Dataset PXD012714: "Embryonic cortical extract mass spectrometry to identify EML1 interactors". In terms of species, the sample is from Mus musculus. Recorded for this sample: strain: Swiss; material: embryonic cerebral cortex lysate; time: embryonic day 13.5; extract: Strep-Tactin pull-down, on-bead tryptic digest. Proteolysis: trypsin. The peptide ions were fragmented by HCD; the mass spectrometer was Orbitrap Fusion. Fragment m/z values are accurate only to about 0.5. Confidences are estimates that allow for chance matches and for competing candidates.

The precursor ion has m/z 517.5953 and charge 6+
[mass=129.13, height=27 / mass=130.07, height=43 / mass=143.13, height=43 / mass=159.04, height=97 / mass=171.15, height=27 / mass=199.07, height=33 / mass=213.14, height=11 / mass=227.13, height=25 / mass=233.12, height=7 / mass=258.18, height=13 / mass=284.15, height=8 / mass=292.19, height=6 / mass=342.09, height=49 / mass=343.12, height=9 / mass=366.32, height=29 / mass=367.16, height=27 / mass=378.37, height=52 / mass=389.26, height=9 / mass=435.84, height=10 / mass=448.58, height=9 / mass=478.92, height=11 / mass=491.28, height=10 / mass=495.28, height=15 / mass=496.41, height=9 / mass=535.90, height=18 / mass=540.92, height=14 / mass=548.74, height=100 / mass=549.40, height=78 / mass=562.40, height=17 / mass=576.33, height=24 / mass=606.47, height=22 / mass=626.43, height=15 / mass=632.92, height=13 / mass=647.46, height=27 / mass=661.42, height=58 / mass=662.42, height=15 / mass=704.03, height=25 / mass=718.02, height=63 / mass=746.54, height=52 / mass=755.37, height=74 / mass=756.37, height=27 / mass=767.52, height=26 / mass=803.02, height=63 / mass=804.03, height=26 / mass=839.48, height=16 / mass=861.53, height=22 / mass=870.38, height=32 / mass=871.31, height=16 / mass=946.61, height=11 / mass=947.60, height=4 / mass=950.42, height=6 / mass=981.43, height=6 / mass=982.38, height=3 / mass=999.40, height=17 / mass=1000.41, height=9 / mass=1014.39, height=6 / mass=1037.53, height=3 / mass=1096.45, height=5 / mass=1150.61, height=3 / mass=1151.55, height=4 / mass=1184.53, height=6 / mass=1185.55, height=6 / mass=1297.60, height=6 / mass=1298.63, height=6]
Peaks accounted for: y4+ at 495.28; y6+ at 755.37; y6++ at 378.37; y7+ at 870.38; y7++ at 435.84; y8+ at 999.40; y9+ at 1096.45; y9++ at 548.74; y10++ at 606.47; b2+ at 171.15; b3+ at 284.15; b10+ at 1150.61; b11+ at 1297.60; b12++ at 718.02; b13++ at 767.52; b14++ at 803.02; b14+++ at 535.90; y1-H2O+ at 129.13; y1-NH3+ at 130.07; y2-H2O+ at 292.19; y8-H2O+ at 981.43; a2+ at 143.13; Imm-W at 159.04; y6+ iso1 at 756.37; y7+ iso1 at 871.31; y8+ iso1 at 1000.41; b11+ iso1 at 1298.63
Sequence: IGLAEEIRHMFHVAWVDPEDPYKGYK (prob. 99%)
Elemental formula: C144H210N36O39S | Calculated mass: 3099.5277 Da | Error: +0.2 ppm | Matched intensity: 54% | Cleavages seen: 13 of 25 | Source protein: Acetyl-CoA carboxylase 1 (Acaca, Q5SWU9) | Protein positions: 1723-1748 | Neutral mass: 3099.528 Da | Order not fixed by the main ion series: I1-G2, A4-M10, W15-V16, P21-Y22, K23-K26